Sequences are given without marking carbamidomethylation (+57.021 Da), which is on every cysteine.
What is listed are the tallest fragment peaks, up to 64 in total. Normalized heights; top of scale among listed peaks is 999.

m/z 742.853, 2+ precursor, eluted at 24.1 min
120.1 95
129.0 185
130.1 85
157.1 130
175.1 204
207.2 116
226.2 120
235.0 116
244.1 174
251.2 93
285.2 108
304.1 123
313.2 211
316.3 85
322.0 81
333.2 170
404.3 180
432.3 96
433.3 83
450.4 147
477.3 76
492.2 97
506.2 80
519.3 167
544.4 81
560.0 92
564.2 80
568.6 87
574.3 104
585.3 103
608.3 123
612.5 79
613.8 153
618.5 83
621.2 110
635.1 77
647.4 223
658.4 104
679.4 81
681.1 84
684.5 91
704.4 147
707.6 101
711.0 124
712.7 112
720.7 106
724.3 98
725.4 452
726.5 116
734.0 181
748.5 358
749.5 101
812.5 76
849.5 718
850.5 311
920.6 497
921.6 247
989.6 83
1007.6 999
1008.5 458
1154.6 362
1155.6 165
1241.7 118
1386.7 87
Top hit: VGSSFSATTQDAASR
Est. probability: 0.99
Chemical formula: C60H97N19O25
Monoisotopic mass: 1483.6903 Da
Protein: HIT-type domain-containing protein (TGME49_277680, A0A125YUE9)
Taxon: Toxoplasma gondii
Stretches of unproven order: V1-G2, A13-S14
Peaks accounted for:
m/z 120.1: immonium F
m/z 157.1: b2
m/z 175.1: y1
m/z 226.2: b3-H2O
m/z 244.1: b3
m/z 313.2: b4-H2O
m/z 316.3: y3-NH3
m/z 333.2: y3
m/z 404.3: y4
m/z 450.4: a5
m/z 519.3: y5
m/z 612.5: y12-H2O^2+
m/z 621.2: y12^2+
m/z 647.4: y6
m/z 734.0: parent-H2O^2+
m/z 748.5: y7
m/z 749.5: y7 13C
m/z 849.5: y8
m/z 850.5: y8 13C
m/z 920.6: y9
m/z 921.6: y9 13C
m/z 1007.6: y10
m/z 1008.5: y10 13C
m/z 1154.6: y11
m/z 1155.6: y11 13C
m/z 1241.7: y12

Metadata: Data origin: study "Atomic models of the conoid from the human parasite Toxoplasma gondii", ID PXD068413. Sample: Toxoplasma gondii. Protease for the digest: trypsin. Spectrometer: Orbitrap Eclipse. Expect fragment mass errors of up to 0.5 m/z.